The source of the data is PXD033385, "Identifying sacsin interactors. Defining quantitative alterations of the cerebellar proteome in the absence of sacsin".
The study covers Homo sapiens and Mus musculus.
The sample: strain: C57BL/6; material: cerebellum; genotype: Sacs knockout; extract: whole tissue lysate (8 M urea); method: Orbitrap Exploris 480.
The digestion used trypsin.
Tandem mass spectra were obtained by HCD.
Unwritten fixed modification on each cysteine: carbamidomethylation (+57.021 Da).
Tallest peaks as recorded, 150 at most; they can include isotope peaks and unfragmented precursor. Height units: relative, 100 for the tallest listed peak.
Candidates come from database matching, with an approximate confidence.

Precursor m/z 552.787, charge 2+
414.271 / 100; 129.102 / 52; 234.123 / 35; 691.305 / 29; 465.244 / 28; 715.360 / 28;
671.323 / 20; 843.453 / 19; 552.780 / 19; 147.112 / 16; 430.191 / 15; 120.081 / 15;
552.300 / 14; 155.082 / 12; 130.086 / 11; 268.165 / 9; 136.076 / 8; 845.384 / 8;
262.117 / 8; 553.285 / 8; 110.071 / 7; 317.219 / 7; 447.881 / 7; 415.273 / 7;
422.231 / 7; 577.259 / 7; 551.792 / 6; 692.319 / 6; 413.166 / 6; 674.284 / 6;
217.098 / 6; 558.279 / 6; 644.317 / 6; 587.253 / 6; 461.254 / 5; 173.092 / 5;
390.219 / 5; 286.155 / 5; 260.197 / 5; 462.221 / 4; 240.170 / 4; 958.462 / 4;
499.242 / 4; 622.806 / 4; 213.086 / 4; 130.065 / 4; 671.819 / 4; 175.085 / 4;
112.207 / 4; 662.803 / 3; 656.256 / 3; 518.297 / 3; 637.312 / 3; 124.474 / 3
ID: NFKADDPGIK - 99%
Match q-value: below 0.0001
Neutral mass: 1103.559 Da
Annotation: [(120.08, "imm F"), (129.10, "y1-H2O"), (130.09, "y1-NH3"), (147.11, "y1"), (155.08, "int(PG)"), (213.09, "int(DP)"), (234.12, "a2"), (260.20, "y2"), (262.12, "b2"), (268.17, "int(PGI)"), (317.22, "y3"), (390.22, "b3"), (414.27, "y4"), (415.27, "y4 iso1"), (422.23, "y8++"), (430.19, "int(KADD)"), (461.25, "b4"), (644.32, "y6"), (674.28, "b6-NH3"), (691.31, "b6"), (715.36, "y7"), (843.45, "y8"), (845.38, "b8"), (958.46, "b9")]